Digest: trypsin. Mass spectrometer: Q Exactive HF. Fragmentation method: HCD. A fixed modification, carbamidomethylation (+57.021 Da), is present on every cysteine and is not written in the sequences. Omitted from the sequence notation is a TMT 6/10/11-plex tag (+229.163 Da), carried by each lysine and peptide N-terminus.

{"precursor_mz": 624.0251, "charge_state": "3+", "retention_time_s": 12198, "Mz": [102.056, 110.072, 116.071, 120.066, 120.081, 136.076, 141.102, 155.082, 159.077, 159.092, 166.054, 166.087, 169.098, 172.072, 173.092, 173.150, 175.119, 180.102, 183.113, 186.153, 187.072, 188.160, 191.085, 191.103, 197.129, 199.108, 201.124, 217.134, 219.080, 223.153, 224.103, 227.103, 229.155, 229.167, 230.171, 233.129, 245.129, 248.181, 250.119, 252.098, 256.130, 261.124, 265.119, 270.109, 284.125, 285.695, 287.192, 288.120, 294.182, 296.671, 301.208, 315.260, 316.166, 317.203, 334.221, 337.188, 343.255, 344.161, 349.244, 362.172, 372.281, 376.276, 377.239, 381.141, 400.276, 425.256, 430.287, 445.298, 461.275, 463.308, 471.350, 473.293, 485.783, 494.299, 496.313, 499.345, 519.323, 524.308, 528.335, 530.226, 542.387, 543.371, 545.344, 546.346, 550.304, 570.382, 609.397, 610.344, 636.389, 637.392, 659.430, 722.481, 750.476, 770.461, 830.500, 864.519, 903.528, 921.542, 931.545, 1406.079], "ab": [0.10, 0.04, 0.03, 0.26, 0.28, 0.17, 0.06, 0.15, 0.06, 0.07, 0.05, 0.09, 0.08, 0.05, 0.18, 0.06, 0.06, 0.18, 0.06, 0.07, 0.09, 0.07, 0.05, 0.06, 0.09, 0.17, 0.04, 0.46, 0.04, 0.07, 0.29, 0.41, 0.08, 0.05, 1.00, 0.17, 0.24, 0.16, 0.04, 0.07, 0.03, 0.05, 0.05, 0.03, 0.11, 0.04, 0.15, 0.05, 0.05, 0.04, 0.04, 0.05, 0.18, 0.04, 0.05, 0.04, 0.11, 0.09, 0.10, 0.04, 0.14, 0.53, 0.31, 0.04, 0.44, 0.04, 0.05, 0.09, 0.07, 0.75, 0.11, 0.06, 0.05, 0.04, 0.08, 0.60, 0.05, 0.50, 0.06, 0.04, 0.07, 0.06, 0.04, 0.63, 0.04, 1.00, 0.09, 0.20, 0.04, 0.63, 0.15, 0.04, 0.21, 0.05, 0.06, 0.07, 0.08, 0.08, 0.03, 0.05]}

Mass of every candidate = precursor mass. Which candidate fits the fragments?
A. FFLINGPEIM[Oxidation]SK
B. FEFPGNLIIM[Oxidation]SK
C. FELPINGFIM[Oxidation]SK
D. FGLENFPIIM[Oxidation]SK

Option A, FFLINGPEIM[Oxidation]SK. b and y ions matched: 9 for A, 4 for B, 4 for C and 4 for D.

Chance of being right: 99%
Annotation: 102.06 [immonium E], 120.08 [immonium F], 223.15 [y2-18^2], 230.17 [cleaved tag], 284.13 [internal GPE], 296.67 [y3-18^2], 349.24 [a1], 376.28 [y1], 377.24 [b1], 445.30 [y2-18], 463.31 [y2], 496.31 [a2], 524.31 [b2], 546.35 [y3-64], 609.40 [a3], 610.34 [y3], 637.39 [b3], 659.43 [y4-64], 722.48 [a4], 750.48 [b4], 864.52 [b5], 903.53 [b6-18], 921.54 [b6]